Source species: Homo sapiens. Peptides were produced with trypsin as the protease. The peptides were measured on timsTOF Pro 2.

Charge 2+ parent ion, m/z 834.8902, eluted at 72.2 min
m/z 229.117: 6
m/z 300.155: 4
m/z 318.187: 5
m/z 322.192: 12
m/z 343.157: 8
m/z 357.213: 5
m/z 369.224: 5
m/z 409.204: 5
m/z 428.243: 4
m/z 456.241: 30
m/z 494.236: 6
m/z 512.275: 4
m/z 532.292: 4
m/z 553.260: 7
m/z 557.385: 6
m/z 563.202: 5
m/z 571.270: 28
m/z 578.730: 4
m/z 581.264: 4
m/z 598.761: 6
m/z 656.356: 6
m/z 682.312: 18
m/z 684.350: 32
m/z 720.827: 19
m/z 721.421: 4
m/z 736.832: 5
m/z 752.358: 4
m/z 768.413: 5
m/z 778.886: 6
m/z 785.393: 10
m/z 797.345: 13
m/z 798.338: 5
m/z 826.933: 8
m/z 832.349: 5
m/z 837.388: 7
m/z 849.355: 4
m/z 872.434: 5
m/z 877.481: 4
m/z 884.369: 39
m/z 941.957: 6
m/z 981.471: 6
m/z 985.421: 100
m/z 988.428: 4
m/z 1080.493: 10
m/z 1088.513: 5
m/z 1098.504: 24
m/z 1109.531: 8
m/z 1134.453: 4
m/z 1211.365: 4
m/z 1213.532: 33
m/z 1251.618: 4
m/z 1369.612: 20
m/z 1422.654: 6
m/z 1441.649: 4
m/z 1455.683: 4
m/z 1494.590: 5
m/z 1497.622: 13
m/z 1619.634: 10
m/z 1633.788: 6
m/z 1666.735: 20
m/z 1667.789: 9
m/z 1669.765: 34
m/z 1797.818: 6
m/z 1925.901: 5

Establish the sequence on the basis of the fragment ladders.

Neutral precursor mass: 1667.766 Da, from m/z 834.8902 at charge 2+.

y fragments, read from the C-terminus, starting with one water and one proton (19.018):
y2 322.192: +303.174 = perhaps F + R (order unknown)
y4 494.236: +172.044 = perhaps D + G (order unknown)
y5 581.264: +87.028 = S
y6 682.312: +101.048 = T
y7 797.345: +115.033 = D
y8 884.369: +87.024 = S
y9 985.421: +101.052 = T
y10 1098.504: +113.083 = L/I
y11 1213.532: +115.028 = D
y(n) 1369.612: +156.080 = perhaps G + V (order unknown)
Going from the last y ion to the whole peptide (MH+): 299.16 = perhaps L/I + W (order unknown)

The b-ion series, read from the N-terminus, with a start of 1.007 (one proton):
b2 229.117: +228.110 = perhaps D + L/I, or E + V, or M + P (order unknown)
b3 300.155: +71.038 = A
b(n) 456.241: +156.086 = perhaps R, or G + V (order unknown)
b(n) 571.270: +115.029 = D
b(n) 684.350: +113.080 = L/I
b(n) 785.393: +101.043 = T
b(n) 872.434: +87.041 = S
b(n) 1088.513: +216.079 = perhaps C + L/I, or D + T, or E + S (order unknown)

Result: {228.110}A{156.086}DLTSDTS{172.044}{303.174}, incomplete where a mass is shown. L stands for leucine or isoleucine, which have the same mass.

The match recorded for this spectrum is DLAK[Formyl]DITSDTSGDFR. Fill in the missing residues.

228.110 Da is DL, whose residues add up to 228.111.
156.086 Da is K[Formyl], whose residues add up to 156.090.
172.044 Da is GD, whose residues add up to 172.048.
303.174 Da is FR, whose residues add up to 303.170.
Total: 1667.764 Da calculated, 1667.766 Da from the precursor.

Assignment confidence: 90%
Explained peaks:
ion	m/z
b(2)	229.117
b(3)	300.155
y(2)	322.192
internal-AK[Formyl]D	343.157
b(4)	456.241
y(4)	494.236
b(5)-H2O	553.260
b(5)	571.270
y(5)	581.264
y(11)-NH3²⁺	598.761
a(6)	656.356
y(6)	682.312
b(6)	684.350
y(13)²⁺	720.827
b(7)	785.393
y(7)	797.345
b(8)	872.434
y(8)	884.369
y(9)	985.421
y(10)-H2O	1080.493
b(10)	1088.513
y(10)	1098.504
y(11)	1213.532
y(12)	1369.612
y(13)-H2O	1422.654